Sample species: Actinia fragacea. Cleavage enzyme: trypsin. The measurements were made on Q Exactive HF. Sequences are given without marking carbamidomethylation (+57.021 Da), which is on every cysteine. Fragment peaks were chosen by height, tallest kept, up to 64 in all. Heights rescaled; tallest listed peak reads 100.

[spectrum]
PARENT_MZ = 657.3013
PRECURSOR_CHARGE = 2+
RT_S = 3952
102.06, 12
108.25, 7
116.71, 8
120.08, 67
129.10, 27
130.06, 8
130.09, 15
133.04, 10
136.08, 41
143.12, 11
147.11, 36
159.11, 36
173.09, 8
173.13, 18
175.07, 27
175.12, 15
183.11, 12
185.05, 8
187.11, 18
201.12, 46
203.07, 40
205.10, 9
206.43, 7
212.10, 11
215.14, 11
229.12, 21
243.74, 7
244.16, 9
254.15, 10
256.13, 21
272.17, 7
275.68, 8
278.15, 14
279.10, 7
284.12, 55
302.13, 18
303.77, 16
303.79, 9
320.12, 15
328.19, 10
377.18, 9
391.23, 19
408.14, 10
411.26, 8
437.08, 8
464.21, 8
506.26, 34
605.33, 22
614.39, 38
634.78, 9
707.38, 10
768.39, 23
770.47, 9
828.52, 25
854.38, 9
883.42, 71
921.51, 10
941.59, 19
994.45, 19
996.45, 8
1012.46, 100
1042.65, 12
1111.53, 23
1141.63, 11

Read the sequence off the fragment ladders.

Neutral mass 1312.588 Da (precursor m/z 657.3013, 2+).

y-ion series, C-terminus onward, starting at 19.018 (water plus a proton):
y1 147.11: +128.09 = K
y2 278.15: +131.04 = M
y3 391.23: +113.08 = L/I
y4 506.26: +115.03 = D
y5 605.33: +99.07 = V
y6 768.39: +163.06 = Y
y7 883.42: +115.03 = D
y8 1012.46: +129.04 = E
y9 1111.53: +99.07 = V
What is left from the last y ion to MH+: 202.07 = possibly A + M, or D + S

Here is the b series, read from the N-terminus and starting from a proton (1.007):
b2 203.07: +202.06 = possibly A + M, or D + S
b3 302.13: +99.06 = V

Together the steps give <gap 202.06>VEDYVDLMK, with each open stretch written as its mass. Read L as L or I.

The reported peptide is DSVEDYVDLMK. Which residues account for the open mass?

- DS: calculated 202.059, observed 202.06
Its calculated mass is 1312.586 Da, and the precursor gives 1312.588.

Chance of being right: 99%
Peak assignments: 1012.46 [y8], 883.42 [y7], 284.12 [b3-H2O], 201.12 [int(VE-CO)], 136.08 [immonium Y], 203.07 [b2], 159.11 [int(SV-CO)], 147.11 [y1], 506.26 [y4], 129.10 [y1-H2O], 175.07 [a2], 768.39 [y6], 1111.53 [y9], 605.33 [y5], 229.12 [int(VE)], 391.23 [y3], 994.45 [y8-H2O], 302.13 [b3], 187.11 [int(SV)], 130.09 [y1-NH3], 278.15 [y2], 102.06 [immonium E], 408.14 [int(EDY)], 328.19 [int(VDL)], 185.05 [b2-H2O], 279.10 [int(DY)]